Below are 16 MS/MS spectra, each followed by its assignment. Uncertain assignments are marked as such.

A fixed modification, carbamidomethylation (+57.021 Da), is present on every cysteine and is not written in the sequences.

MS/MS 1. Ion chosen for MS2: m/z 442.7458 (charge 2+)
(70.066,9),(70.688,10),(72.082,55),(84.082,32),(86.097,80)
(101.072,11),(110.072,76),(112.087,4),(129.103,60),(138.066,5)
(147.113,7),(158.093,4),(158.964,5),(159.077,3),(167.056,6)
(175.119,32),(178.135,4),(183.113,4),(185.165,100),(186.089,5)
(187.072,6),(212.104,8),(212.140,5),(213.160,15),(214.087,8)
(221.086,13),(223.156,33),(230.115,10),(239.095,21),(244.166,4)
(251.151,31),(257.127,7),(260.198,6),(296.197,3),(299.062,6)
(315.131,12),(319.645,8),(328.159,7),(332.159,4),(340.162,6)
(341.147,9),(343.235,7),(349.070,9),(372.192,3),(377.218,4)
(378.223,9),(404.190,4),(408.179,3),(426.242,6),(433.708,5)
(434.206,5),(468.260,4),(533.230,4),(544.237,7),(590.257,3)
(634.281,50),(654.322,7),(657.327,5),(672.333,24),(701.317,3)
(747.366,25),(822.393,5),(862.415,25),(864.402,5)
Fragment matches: no assignments
Assignment: unidentified

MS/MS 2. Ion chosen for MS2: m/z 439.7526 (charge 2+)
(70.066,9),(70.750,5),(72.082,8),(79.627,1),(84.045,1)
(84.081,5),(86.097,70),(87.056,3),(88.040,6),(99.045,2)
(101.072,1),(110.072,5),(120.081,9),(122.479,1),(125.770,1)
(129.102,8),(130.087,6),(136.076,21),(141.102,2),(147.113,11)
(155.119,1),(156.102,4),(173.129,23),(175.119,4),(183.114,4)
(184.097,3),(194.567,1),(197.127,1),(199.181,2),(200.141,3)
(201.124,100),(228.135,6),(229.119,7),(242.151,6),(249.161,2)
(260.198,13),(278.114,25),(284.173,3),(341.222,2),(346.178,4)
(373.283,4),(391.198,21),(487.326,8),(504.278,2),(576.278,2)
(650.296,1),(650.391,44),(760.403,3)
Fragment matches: 201.124 (a2) | 86.097 (imm. L/I) | 650.391 (y5) | 278.114 (int(YN)) | 391.198 (int(LYN)) | 136.076 (imm. Y) | 260.198 (y2) | 147.113 (y1) | 487.326 (y4) | 129.102 (y1-H2O) | 229.119 (b2) | 130.087 (y1-NH3) | 228.135 (int(NL)) | 88.040 (a1) | 84.081 (imm. K-NH3) | 373.283 (y3) | 87.056 (imm. N) | 200.141 (int(NL-CO)) | 341.222 (int(NLL))
Assignment: DLYNLLK
Certainty: moderate, 80%
Close rivals: something else [very low, 20%]

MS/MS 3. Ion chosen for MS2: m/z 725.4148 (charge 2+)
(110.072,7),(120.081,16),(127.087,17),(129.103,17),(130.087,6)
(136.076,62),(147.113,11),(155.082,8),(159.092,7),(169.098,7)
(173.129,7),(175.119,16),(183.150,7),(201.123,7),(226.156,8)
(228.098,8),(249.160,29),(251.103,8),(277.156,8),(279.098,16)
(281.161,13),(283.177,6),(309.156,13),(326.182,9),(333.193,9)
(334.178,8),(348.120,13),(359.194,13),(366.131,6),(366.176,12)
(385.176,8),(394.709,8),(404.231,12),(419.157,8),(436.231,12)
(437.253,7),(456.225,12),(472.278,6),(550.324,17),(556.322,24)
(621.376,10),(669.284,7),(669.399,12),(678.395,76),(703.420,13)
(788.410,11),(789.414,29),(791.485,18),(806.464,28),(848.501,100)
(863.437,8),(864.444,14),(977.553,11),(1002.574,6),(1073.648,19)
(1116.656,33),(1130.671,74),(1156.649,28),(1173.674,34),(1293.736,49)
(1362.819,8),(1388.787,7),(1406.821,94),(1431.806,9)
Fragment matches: 136.076 (imm. Y) | 1173.674 (y10) | 1116.656 (y9) | 249.160 (a2) | 1156.649 (y10-NH3) | 129.103 (y1-H2O) | 550.324 (y9-NH3 2+) | 120.081 (imm. F) | 147.113 (y1) | 277.156 (b2) | 334.178 (b3) | 130.087 (y1-NH3)
Assignment: YLGLVDKPNFRK
Certainty: very low, 35%
Close rivals: something else [moderate, 65%]

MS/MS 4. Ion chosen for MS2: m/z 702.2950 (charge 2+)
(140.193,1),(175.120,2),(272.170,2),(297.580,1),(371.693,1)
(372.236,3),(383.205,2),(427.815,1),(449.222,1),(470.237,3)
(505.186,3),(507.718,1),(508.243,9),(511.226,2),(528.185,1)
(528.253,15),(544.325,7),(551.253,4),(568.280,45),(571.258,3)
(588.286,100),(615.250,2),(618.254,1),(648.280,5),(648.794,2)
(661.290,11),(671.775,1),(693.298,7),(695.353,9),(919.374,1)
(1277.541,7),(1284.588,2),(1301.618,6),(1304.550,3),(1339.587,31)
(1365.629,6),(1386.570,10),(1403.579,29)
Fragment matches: no assignments
Assignment: not identified

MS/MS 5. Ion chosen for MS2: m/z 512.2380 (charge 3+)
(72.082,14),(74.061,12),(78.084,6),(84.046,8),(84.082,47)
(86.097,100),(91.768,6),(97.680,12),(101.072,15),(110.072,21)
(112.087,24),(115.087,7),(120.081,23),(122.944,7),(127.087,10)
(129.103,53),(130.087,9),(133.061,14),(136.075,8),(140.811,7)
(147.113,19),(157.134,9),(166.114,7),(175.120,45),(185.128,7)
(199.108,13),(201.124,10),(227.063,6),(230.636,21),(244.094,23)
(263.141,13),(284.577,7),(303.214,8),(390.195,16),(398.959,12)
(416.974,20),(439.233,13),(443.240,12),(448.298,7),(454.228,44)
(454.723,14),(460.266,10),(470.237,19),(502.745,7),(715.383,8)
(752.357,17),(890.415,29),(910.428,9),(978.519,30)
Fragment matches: no assignments
Assignment: unassigned

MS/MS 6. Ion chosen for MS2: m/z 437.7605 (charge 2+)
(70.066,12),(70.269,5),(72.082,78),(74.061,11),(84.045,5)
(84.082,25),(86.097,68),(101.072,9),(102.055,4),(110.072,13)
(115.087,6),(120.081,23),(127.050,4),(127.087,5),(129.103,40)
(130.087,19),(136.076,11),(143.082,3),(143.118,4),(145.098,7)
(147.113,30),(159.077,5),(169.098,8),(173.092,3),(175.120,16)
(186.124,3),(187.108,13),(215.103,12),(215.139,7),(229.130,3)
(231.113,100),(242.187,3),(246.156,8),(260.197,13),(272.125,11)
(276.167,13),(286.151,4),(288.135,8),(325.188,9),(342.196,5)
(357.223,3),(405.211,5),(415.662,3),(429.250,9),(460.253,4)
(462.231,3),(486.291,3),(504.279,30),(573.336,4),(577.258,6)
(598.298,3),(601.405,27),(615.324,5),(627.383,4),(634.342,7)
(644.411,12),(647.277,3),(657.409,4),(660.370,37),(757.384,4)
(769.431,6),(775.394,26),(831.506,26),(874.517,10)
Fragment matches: no assignments
Assignment: unidentified

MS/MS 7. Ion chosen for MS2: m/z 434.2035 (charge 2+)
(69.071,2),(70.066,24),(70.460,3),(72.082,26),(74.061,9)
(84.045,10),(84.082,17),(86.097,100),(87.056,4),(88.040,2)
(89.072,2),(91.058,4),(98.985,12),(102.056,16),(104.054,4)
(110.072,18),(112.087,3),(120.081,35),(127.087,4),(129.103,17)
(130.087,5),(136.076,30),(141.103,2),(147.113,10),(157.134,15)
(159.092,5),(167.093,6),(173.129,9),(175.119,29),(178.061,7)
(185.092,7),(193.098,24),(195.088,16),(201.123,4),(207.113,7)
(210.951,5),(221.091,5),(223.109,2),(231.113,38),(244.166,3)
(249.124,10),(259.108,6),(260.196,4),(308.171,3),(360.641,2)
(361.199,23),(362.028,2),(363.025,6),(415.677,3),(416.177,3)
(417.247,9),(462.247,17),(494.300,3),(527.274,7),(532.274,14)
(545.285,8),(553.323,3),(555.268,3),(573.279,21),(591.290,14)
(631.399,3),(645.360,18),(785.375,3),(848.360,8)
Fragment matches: no assignments
Assignment: no confident match

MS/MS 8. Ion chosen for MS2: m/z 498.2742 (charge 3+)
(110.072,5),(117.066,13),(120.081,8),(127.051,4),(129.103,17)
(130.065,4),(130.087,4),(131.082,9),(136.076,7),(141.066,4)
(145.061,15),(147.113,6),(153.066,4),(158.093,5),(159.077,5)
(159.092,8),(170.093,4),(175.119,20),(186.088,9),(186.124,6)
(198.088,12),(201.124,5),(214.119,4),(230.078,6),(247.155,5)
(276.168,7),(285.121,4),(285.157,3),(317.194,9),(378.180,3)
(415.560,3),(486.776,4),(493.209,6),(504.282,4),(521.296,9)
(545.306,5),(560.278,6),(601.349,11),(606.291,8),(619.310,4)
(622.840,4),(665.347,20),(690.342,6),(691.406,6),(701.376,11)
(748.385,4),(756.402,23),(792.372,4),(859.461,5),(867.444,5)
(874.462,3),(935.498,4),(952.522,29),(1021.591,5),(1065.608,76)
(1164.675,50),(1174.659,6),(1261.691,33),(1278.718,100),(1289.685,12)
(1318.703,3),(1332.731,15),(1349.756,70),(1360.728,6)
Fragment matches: no assignments
Assignment: no confident match

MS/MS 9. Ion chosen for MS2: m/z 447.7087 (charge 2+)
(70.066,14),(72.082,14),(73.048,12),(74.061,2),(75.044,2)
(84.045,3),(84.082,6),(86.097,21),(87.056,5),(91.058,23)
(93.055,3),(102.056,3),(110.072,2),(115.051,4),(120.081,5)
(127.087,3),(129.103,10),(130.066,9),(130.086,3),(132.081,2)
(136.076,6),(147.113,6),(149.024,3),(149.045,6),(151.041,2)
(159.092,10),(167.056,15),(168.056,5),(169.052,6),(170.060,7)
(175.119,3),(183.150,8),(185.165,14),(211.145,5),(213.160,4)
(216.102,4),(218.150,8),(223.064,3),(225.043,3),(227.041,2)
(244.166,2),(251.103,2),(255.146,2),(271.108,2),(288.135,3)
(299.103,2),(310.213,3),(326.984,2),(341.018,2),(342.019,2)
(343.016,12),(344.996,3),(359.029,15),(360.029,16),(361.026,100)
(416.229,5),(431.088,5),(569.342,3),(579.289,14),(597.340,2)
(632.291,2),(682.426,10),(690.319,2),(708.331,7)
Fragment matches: 70.066 (imm. P) | 579.289 (y5) | 159.092 (imm. W) | 708.331 (y6) | 136.076 (imm. Y) | 416.229 (y4) | 102.056 (imm. E) | 288.135 (a2) | 175.119 (y1) | 84.045 (imm. E-H2O) | 255.146 (y2-NH3) | 690.319 (y6-H2O)
Assignment: WEYGSPR
Certainty: high, 85%
Close rivals: something else [very low, 15%]
Molecular formula: C41H55N11O12
Calculated monoisotopic mass: 893.4032 Da
Precursor error: -0.4 ppm
Matched intensity: 15%
Backbone bonds with an ion: 4 of 6

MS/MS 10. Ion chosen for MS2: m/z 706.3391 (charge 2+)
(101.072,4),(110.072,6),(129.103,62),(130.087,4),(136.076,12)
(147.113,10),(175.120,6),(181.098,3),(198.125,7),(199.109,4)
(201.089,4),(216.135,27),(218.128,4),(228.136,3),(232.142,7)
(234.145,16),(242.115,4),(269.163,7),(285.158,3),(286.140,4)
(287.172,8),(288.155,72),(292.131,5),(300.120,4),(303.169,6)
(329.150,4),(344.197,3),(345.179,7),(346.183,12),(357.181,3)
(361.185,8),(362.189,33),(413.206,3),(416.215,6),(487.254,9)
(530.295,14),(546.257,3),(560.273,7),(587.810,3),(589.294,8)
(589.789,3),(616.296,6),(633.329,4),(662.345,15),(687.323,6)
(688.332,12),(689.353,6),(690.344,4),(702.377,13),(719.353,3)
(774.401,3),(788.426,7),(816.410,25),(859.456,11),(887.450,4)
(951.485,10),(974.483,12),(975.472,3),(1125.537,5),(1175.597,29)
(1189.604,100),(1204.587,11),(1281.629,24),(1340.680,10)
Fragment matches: no assignments
Assignment: no confident match

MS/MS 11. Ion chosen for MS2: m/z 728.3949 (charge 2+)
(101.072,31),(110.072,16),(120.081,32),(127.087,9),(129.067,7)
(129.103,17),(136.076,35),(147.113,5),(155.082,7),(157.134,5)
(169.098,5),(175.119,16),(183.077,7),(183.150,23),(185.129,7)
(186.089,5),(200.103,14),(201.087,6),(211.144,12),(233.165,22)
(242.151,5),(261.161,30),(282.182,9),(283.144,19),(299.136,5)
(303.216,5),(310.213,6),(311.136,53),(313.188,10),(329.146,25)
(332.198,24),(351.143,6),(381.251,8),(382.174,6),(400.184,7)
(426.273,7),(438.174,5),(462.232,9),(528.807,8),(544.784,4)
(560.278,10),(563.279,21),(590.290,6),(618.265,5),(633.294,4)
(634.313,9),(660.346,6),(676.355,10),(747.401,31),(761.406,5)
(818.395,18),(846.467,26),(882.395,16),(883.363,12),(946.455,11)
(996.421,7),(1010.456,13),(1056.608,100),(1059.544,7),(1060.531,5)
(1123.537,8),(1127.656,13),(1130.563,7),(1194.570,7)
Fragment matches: 1056.608 (y11) | 311.136 (b3-H2O) | 101.072 (imm. Q) | 747.401 (y8) | 846.467 (y9) | 329.146 (b3) | 563.279 (y6) | 129.103 (y1-H2O) | 462.232 (y5) | 282.182 (int(API)) | 381.251 (int(APIV)) | 528.807 (y11 2+) | 183.077 (b2-H2O) | 400.184 (b4) | 201.087 (b2) | 382.174 (b4-H2O) | 310.213 (int(PIV)) | 147.113 (y1)
Assignment: EAQAPIVAITGSNGK
Certainty: very high, 98%
Molecular formula: C62H106N18O22
Calculated monoisotopic mass: 1454.7729 Da
Precursor error: +1.6 ppm
Matched intensity: 42%
Backbone bonds with an ion: 8 of 14

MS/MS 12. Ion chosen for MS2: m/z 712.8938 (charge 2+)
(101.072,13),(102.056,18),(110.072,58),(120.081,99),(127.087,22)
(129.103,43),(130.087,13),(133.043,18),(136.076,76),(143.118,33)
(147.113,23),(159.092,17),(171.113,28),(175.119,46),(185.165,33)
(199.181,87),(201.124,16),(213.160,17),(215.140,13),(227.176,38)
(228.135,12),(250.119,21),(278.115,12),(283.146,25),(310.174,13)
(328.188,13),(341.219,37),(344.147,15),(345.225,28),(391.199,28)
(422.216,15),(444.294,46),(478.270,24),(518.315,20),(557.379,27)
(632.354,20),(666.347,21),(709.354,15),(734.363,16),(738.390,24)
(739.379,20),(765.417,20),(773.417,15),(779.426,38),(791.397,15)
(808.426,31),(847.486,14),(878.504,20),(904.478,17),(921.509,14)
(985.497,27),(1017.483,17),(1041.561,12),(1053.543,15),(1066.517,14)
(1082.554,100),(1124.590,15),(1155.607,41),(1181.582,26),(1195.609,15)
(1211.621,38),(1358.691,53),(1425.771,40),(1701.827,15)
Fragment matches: no assignments
Assignment: not identified

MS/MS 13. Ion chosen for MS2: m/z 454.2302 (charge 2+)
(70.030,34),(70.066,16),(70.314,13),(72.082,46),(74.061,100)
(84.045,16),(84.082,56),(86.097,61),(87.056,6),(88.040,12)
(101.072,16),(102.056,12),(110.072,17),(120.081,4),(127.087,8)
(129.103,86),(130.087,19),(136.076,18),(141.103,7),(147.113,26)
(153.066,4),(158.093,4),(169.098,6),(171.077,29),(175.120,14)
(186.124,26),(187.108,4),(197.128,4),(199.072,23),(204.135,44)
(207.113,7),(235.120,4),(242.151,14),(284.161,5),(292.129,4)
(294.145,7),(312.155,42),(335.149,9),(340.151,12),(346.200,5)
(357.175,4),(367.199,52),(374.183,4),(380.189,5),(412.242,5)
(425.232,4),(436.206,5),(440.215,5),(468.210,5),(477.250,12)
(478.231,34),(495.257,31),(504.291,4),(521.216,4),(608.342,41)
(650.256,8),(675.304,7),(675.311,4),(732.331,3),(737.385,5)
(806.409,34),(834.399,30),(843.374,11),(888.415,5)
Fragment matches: no assignments
Assignment: unidentified

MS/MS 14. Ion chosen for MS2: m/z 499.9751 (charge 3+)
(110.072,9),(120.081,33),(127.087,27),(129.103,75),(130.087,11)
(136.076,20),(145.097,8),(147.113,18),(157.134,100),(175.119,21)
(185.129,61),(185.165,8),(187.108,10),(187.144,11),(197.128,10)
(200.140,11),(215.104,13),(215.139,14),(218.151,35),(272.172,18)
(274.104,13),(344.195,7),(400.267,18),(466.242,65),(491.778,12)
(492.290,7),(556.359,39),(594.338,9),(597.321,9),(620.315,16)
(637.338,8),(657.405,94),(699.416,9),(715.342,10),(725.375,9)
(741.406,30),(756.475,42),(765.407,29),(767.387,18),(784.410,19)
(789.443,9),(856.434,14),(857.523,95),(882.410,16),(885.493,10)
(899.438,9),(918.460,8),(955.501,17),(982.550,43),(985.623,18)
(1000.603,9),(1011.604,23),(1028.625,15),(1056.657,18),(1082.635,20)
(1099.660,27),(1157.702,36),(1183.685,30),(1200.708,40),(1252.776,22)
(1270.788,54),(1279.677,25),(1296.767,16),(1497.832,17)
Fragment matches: 157.134 (a2) | 657.405 (y11 2+) | 129.103 (y1-H2O) | 185.129 (b2) | 1200.708 (y10) | 1183.685 (y10-NH3) | 1099.660 (y9) | 1082.635 (y9-NH3) | 147.113 (y1) | 1296.767 (y11-NH3) | 130.087 (y1-NH3)
Assignment: ALLTRIAREEVVK
Certainty: moderate, 80%
Close rivals: something else [very low, 20%]

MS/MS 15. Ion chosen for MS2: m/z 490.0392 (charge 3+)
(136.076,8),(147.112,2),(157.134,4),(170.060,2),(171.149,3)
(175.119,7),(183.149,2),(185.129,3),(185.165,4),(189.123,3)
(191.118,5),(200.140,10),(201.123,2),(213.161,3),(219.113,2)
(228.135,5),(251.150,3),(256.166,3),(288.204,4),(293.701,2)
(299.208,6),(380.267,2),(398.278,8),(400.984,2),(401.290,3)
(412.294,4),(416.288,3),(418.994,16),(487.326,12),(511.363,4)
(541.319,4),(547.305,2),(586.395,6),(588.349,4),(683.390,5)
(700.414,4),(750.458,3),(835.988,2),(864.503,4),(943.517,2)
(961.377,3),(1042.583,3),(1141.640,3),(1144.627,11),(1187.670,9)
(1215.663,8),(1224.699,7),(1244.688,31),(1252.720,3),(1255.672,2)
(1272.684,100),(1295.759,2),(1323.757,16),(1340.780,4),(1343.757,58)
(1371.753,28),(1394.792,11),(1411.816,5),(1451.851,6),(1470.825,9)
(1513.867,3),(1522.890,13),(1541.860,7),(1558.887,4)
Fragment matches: no assignments
Assignment: unknown

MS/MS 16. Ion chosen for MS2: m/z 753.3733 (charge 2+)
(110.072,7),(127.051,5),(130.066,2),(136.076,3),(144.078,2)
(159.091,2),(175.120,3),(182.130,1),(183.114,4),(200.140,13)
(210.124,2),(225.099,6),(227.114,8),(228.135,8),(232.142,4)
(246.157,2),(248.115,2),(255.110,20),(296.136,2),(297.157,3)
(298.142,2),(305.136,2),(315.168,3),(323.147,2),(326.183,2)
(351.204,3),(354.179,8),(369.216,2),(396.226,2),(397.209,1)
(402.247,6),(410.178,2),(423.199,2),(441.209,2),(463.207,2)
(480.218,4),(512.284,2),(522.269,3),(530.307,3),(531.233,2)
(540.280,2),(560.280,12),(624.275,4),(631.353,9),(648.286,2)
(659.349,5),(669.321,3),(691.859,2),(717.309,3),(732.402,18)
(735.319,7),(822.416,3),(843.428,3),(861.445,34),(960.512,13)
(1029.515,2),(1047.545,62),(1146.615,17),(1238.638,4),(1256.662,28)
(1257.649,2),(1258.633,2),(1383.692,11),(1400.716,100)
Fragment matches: no assignments
Assignment: no reliable match

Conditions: Organism: Enterobacter cloacae. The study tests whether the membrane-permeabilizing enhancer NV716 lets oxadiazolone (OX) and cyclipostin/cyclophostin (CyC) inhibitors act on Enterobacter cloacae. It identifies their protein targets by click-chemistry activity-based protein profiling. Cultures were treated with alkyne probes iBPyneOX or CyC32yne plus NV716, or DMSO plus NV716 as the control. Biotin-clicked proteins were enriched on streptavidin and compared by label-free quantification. Cells treated overnight with probe plus NV716 were bead-lysed, clicked to desthiobiotin-PEG3-azide and enriched on streptavidin. Proteins ran briefly into a NuPAGE gel and were trypsin digested. LC-MS/MS ran on a Q Exactive Plus with HCD, label-free quantification. Digestion: trypsin. MS used: Q Exactive Plus. Charge deconvolution was applied to those fragments whose charge was readable.